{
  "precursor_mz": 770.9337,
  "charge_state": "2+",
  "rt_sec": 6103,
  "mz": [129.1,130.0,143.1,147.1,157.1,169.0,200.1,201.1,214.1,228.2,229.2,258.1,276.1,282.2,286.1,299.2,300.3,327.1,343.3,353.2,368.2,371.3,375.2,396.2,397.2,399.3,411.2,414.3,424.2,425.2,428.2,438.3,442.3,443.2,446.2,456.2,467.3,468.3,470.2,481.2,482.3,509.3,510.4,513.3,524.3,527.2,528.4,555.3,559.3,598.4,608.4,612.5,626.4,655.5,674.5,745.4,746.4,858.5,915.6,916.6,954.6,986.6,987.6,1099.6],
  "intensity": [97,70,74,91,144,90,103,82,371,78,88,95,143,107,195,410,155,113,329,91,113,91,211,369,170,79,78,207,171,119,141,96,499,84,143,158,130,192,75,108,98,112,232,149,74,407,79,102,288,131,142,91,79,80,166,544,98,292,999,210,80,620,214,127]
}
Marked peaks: 147.1 -> y1 | 276.1 -> y2 | 375.2 -> y3 | 446.2 -> y4 | 559.3 -> y5 | 674.5 -> y6 | 745.4 -> y7 | 858.5 -> y8 | 915.6 -> y9 | 986.6 -> y10 | 1099.6 -> y11 | 157.1 -> b2 | 214.1 -> b3 | 327.1 -> b4 | 442.3 -> b5 | 555.3 -> b6 | 626.4 -> b7 | 258.1 -> y2-18 | 424.2 -> b5-18 | 608.4 -> b7-18 | 299.2 -> a4 | 414.3 -> a5 | 527.2 -> a6 | 598.4 -> a7 | 954.6 -> a11 | 129.1 -> a2 or y1-18 | 443.2 -> b5 13C | 746.4 -> y7 13C | 916.6 -> y9 13C | 987.6 -> y10 13C
Likeliest peptide: VGGLDLAGIADLAVEK
Confidence: 0.99
Modified residues: none; Molecular formula: C68H117N17O23; Theoretical neutral mass: 1539.8508 Da; Precursor mass error: +1.3 ppm; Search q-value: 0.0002; Precursor neutral mass: 1539.853 Da; Stretches of unproven order: V1-G2

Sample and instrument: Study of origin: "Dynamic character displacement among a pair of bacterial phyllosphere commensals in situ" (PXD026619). Species in the dataset: Rhizobium sp. Leaf68 and Sphingomonas sp. Leaf257. The protease here was trypsin. Acquisition: HCD on Orbitrap Fusion. Expect fragment mass errors of up to 0.5 m/z.